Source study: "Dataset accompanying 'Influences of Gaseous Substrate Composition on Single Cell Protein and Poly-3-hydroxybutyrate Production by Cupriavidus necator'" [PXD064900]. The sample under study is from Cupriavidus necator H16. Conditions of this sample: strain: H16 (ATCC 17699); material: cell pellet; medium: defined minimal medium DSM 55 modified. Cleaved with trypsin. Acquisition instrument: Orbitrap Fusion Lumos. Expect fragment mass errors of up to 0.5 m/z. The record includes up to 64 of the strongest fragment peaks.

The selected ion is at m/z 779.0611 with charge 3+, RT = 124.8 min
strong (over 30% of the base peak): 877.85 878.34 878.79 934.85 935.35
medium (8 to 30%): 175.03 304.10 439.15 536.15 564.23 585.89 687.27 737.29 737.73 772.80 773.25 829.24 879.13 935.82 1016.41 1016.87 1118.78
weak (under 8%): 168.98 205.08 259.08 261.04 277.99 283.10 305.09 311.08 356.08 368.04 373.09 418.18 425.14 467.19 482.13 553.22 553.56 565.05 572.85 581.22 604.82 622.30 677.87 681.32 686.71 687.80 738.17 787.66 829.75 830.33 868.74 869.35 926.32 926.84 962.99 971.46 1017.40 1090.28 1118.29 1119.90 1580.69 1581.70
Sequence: VGFYNPLATEGEEGLRLAQDR (confident)
Modifications: none
Calculated mass: 2334.1604 Da
Error: +0.4 ppm
Bond coverage: 12 of 20
Protein: Small ribosomal subunit protein bS16 (rpsP, Q0KD81)
Protein's organism: Cupriavidus necator
Observed mass: 2334.161 Da
Order not fixed by the main ion series: G11-A18, Q19-D20
Fragment matches:
y1: 175.03
b3: 304.10
y3: 418.18
a4: 439.15
b4: 467.19
b5-NH3: 564.23
b5-NH3 iso1: 565.05
b5: 581.22
y16+++: 585.89
y11++: 622.30
y12++: 687.27
y13++: 737.73
y14++: 772.80
y15++: 829.24
y16++: 877.85
y17++: 935.35
y18++: 1016.87
y19++: 1090.28
y20++: 1118.78